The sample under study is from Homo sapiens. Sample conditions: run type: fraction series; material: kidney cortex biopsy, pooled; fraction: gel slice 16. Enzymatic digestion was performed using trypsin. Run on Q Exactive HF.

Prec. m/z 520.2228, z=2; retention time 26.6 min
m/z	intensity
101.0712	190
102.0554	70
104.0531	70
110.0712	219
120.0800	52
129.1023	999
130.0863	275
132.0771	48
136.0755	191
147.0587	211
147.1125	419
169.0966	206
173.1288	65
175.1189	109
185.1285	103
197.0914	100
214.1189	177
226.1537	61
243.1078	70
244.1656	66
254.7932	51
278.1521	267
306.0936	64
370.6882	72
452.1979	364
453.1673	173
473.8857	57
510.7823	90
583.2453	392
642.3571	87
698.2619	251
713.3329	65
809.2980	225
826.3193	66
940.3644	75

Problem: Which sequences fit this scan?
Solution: VNQDMC(pam)MK
Est. probability: 0.90

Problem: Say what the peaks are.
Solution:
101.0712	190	Imm-Q
102.0554	70	unassigned
104.0531	70	Imm-M
110.0712	219	unassigned
120.0800	52	unassigned
129.1023	999	y1-H2O
130.0863	275	y1-NH3
132.0771	48	unassigned
136.0755	191	unassigned
147.0587	211	unassigned
147.1125	419	y1
169.0966	206	unassigned
173.1288	65	unassigned
175.1189	109	unassigned
185.1285	103	unassigned
197.0914	100	b2-NH3
214.1189	177	b2
226.1537	61	unassigned
243.1078	70	int NQ
244.1656	66	unassigned
254.7932	51	unassigned
278.1521	267	y2
306.0936	64	int MC(pam)
370.6882	72	unassigned
452.1979	364	y3
453.1673	173	unassigned
473.8857	57	unassigned
510.7823	90	unassigned
583.2453	392	y4
642.3571	87	unassigned
698.2619	251	y5
713.3329	65	unassigned
809.2980	225	y6-NH3
826.3193	66	y6
940.3644	75	y7

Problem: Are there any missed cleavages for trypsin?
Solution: No, none.

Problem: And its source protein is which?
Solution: Lambda-crystallin homolog (CRYL1, Q9Y2S2), residues 280 to 287.

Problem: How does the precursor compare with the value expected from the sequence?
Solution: The error is +1.3 ppm relative to the theoretical m/z of 520.2221.